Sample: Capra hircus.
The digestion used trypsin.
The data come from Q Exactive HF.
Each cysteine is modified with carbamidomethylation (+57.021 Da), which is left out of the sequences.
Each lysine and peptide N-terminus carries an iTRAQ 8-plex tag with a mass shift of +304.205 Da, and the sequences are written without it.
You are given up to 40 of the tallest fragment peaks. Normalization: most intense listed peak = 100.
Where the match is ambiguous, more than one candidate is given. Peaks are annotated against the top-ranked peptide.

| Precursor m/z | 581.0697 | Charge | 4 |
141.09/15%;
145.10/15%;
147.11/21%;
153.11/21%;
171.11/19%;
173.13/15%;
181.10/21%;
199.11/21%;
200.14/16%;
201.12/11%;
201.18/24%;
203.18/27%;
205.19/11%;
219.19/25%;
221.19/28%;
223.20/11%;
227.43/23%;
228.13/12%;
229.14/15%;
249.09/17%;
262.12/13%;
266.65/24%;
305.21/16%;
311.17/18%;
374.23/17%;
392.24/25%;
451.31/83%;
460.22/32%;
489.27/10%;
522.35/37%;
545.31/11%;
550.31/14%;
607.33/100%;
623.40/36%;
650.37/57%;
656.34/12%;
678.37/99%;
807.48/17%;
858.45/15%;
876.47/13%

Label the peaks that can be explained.
b(4) 607.33; b(5) 678.37; y(1) 451.31; a(5) 650.37; y(2) 522.35; y(3) 623.40; int PTFN 460.22; b(1) 392.24; int PT-H2O 181.10; int PT 199.11; int PT-CO 171.11; int TM[Oxidation] 249.09; y(5)-CH4SO 807.48; int NI-CO 200.14; tag ion 305.21; int TV-CO 173.13; b(7)-H2O 858.45; b(3) 550.31; b(7) 876.47; int FN 262.12; int NI 228.13; int TV 201.12

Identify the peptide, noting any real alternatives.
STGGAPTFNITVTM[Oxidation]TAK
Conf.: 0.99

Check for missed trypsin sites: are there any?
Missed cleavages: none.

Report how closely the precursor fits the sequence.
By calculation the m/z is 581.0712, which means an error of -2.6 ppm.